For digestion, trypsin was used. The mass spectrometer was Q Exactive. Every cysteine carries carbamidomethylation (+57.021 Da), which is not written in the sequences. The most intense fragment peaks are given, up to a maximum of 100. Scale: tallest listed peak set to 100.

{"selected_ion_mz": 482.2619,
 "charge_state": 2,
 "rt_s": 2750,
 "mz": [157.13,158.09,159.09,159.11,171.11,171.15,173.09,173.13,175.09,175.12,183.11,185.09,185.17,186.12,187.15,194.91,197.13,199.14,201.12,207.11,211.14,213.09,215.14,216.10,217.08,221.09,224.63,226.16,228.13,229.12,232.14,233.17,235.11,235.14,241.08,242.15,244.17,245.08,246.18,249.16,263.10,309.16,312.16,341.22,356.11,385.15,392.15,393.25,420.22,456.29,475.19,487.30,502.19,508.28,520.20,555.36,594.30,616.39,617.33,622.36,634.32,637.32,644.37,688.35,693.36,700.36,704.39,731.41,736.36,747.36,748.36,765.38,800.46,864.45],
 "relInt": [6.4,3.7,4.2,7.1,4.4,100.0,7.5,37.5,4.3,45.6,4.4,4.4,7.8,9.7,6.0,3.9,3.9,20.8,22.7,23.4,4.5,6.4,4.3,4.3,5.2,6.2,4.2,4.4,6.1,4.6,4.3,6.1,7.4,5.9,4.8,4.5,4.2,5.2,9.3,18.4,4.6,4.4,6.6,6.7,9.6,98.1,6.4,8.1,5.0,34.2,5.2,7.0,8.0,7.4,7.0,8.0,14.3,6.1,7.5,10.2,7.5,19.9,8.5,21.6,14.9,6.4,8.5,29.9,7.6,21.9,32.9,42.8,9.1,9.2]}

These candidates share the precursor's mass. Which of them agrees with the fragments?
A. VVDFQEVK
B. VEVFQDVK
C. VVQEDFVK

C. Series b and y, matched ions: 4 for A, 3 for B and 7 for C.

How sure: 99%
Annotated peaks: 171.15: a2, 199.14: b2, 246.18: y2, 392.15: EDF internal, 393.25: y3, 508.28: y4, 520.20: QEDF internal, 637.32: y5, 747.36: y6-H2O, 748.36: y6-NH3, 765.38: y6, 864.45: y7